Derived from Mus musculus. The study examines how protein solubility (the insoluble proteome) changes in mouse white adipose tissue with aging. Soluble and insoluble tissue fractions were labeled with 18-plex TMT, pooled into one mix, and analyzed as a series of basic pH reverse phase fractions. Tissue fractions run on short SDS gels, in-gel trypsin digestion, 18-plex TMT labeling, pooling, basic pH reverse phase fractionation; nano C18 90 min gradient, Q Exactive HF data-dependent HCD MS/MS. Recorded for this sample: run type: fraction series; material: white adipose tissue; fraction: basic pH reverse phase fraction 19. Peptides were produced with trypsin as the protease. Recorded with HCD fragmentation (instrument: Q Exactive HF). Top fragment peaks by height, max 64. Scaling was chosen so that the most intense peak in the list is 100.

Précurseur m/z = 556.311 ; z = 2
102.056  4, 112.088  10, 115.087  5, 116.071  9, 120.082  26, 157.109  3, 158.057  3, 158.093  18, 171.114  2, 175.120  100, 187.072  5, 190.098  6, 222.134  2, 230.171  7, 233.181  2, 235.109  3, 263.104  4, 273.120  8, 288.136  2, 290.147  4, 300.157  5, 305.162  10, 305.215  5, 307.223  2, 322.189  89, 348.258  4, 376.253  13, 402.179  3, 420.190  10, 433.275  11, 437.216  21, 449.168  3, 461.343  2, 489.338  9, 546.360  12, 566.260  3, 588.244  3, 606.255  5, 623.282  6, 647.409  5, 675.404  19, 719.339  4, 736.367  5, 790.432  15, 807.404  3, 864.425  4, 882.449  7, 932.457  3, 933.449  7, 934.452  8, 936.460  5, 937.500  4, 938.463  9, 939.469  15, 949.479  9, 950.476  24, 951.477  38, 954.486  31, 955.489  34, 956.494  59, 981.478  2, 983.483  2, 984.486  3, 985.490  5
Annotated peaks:
175.120: y1+
120.082: imm(F)
437.216: y3+
675.404: b4+
158.093: y1-NH3+
376.253: b1+
546.360: b3+
112.088: imm(R-NH3)
420.190: y3-NH3+
489.338: b2+
273.120: y2-NH3+
623.282: y5+
305.215: tag ion
736.367: y6+
647.409: a4+
300.157: int IGE
606.255: y5-NH3+
102.056: imm(E)
290.147: y2+
348.258: a1+
719.339: y6-NH3+
937.500: b6+
157.109: y1-H2O+
449.168: int GEFD
566.260: y4+
461.343: a2+
Likeliest peptide: (+304.21)-AIGEFDR (0.99)
PTMs: a TMTpro tag on the N-terminus
Formula: C43[13C]7H79N11[15N]2O15
Bonds covered: 6 of 6
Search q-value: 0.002
Stretches of unproven order: none